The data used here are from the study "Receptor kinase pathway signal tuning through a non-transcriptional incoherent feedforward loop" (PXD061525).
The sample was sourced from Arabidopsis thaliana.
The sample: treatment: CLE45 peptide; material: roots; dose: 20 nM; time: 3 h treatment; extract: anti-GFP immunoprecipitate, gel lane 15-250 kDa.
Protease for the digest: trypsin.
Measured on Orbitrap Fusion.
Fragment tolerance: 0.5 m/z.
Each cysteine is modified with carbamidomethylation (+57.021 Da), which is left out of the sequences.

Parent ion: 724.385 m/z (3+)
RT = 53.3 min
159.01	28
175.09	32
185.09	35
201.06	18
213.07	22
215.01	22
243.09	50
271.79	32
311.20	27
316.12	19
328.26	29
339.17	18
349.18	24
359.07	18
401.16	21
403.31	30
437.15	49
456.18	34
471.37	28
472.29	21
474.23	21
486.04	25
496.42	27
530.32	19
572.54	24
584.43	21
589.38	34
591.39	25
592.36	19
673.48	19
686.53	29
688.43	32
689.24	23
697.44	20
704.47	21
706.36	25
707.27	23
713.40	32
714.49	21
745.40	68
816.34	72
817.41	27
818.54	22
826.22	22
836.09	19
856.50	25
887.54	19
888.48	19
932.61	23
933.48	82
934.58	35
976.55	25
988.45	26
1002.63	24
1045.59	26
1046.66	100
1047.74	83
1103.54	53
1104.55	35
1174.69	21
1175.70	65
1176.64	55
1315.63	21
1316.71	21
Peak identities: 816.34 (y7) | 745.40 (y6) | 1103.54 (y10) | 1104.55 (y10 isotope) | 185.09 (a2) | 589.38 (y4) | 688.43 (y5) | 175.09 (y1) | 403.31 (y3) | 328.26 (b3) | 686.53 (b7) | 159.01 (immonium W) | 817.41 (y7 isotope) | 988.45 (y9) | 856.50 (b9) | 932.61 (b19-18^2) | 213.07 (b2) | 1315.63 (y12) | 1316.71 (y12 isotope) | 887.54 (y8)
First choice: VIDAEASVAVLDTAAGVWLDR (confidence 99%)
Molecular formula: C96H155N25O32 | Theoretical neutral mass: 2170.1270 Da | Bonds covered: 13 of 20 | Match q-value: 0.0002 | Neutral mass: 2170.133 Da | Residues whose order the peaks leave open: V1-I2, A4-S7, V8-A9, V10-L11, L19-D20